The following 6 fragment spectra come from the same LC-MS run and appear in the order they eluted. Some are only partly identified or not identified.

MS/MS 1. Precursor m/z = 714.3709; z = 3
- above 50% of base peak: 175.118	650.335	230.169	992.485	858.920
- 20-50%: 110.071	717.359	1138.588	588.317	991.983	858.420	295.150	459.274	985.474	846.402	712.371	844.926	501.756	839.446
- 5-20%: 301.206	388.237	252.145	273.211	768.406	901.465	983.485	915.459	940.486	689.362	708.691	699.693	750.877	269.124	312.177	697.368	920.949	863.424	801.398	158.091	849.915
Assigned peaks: y1 +R (175.118), y2 +H (312.177), y6 (697.368), y7 +A (768.406), y8 +A (839.446), y9 +T (940.486), y11 +PT (1138.588), y13^2+ +ER (712.371), b1 +(+229.16)-A (301.206), b2 +S (388.237), b3 +A (459.274), b4 +E (588.317), b5 +E (717.359), b6 +E (846.402), b7^2+ +R (501.756), b13^2+ (750.877), b14^2+ +T (801.398), b15^2+ +N (858.420), b17^2+ +LH (983.485), y1-17 (158.091), y2-17 (295.150), b7-17 (985.474), b15-17^2+ (849.915), a1 (273.211), a5 (689.362), Imm-H (110.071), intact tag (230.169), b15^2+ isotope (858.920)
Top hit: (+229.16)-ASAEEERPTTAAGTNLHR isolated at M+1
Posterior probability: 99%
Calculated mass: 2139.0871 Da

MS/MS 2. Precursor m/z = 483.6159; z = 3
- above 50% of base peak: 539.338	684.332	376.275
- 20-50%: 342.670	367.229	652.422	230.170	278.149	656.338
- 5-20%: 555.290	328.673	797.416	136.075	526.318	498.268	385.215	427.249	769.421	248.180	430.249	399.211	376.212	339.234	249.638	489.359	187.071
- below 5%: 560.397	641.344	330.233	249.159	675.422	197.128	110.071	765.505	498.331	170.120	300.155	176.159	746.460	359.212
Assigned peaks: y1 +K(+229.16) (376.275), y2 +Y (539.338), y3 +L (652.422), y4 +I (765.505), b1 +(+229.16)-H (367.229), b2 +M (498.268), b2^2+ (249.638), b3 +G (555.290), b3^2+ (278.149), b4 +E (684.332), b4^2+ (342.670), b5 +I (797.416), b5^2+ (399.211), a1 (339.234), a4 (656.338), a5 (769.421), internal-GE (187.071), internal-GEI (300.155), Imm-H (110.071), Imm-Y (136.075), intact tag (230.170)
Top hit: (+229.16)-HMGEILYK(+229.16)
Posterior probability: 99%
Calculated mass: 1447.8263 Da
Peptide ends: one end was not made by the enzyme

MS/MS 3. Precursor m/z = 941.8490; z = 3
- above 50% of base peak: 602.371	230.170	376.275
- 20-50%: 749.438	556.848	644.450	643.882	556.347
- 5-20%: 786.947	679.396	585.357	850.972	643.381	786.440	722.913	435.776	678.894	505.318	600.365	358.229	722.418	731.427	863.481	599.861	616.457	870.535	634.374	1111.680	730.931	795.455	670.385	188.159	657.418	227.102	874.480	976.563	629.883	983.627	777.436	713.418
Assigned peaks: y1 +K(+229.16) (376.275), y2 +E (505.318), y3 +P (602.371), y4 +F (749.438), y5 +N (863.481), y6 +L (976.563), b2 +(+229.16)-GK(+229.16) (644.450), b4 +PE (870.535), b4^2+ (435.776), b5 +L (983.627), b6 +Q (1111.680), b6^2+ (556.347), b7^2+ +S (599.861), b8^2+ +S (643.381), b9^2+ +A (678.894), b10^2+ +S (722.418), b11^2+ +Q (786.440), y4-18 (731.427), b8-18^2+ (634.374), b9-17^2+ (670.385), b11-18^2+ (777.436), a2 (616.457), internal-PE (227.102), intact tag (230.170), b6^2+ isotope (556.848), b7^2+ isotope (600.365), b8^2+ isotope (643.882), b9^2+ isotope (679.396), b10^2+ isotope (722.913), b11^2+ isotope (786.947)
Top hit: (+229.16)-GK(+229.16)PELQSSASQQM(+15.99)LNFPEK(+229.16) isolated at M+1
Posterior probability: 95%
Calculated mass: 2821.5253 Da

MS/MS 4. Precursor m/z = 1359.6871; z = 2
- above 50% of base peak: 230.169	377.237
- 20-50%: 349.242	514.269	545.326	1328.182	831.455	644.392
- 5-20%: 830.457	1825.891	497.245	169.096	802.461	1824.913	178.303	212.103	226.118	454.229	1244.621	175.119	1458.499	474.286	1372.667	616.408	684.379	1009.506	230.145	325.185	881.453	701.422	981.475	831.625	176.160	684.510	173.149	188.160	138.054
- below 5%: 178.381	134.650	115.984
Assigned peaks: y1 +R (175.119), y4 +PQN (514.269), y6 +GL (684.379), b1 +(+229.16)-F (377.237), b2 +P (474.286), b3 +A (545.326), b4 +V (644.392), b5 +G (701.422), b6 +E (830.457), y4-17 (497.245), y8-64 (881.453), a1 (349.242), a6 (802.461), internal-PA (169.096), internal-PN (212.103), internal-PQ (226.118), internal-PNI (325.185), internal-EPNI (454.229), intact tag (230.169), b6 isotope (831.455)
Top hit: (+229.16)-FPAVGEPNIQQYAQNM(+15.99)GLPQNR isolated at M+1
Posterior probability: 80%

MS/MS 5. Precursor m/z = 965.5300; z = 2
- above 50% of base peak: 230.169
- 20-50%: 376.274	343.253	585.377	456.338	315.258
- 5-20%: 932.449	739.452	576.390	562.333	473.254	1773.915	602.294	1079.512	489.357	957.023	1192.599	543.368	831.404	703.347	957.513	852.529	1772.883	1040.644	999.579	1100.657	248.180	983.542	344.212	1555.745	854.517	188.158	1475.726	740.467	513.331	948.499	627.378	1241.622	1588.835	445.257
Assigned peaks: y1 +K(+229.16) (376.274), y3 +GE (562.333), b1 +(+229.16)-L (343.253), b2 +L (456.338), b3 +S (543.368), a1 (315.258), intact tag (230.169)
Top hit: (+229.16)-LLSFYEQQEGEK(+229.16) isolated at M+1
Posterior probability: 40%

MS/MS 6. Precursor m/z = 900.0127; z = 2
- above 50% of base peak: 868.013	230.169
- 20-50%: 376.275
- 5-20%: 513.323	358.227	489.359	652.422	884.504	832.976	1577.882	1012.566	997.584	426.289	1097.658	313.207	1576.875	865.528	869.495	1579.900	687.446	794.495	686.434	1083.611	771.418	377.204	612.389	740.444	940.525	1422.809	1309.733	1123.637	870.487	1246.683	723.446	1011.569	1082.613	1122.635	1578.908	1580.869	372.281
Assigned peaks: y1 +K(+229.16) (376.275), y2 +L (489.359), y3 +Y (652.422), y5 +AA (794.495), y6 +A (865.528), y8 +QE (1122.635), b1 +(+229.16)-M(+15.99) (377.204), b2-64 (426.289), b3-64 (513.323), b4-64 (612.389), b5-64 (740.444), b6-64 (869.495), b7-64 (940.525), b8-64 (1011.569), intact tag (230.169), b8-64 isotope (1012.566), y8 isotope (1123.637)
Top hit: (+229.16)-M(+15.99)LSVQEAAAYLK(+229.16) isolated at M+1
Posterior probability: 98%
Calculated mass: 1797.0112 Da

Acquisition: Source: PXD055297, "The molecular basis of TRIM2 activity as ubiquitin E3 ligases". Organisms in this study: Homo sapiens and Mus musculus. Lysis, reduction/alkylation, SP3 trypsin digestion, TMT isobaric labelling, pooling, offline high pH reversed-phase fractionation; nanoLC C18 with DDA on Orbitrap Fusion Lumos, positive mode. Recorded for this sample: method: TMT isobaric labelling, high pH reversed-phase fractionation, nanoLC-MS/MS DDA; fraction: fraction 3. Proteins were proteolysed with trypsin. Tandem mass spectra were obtained by HCD.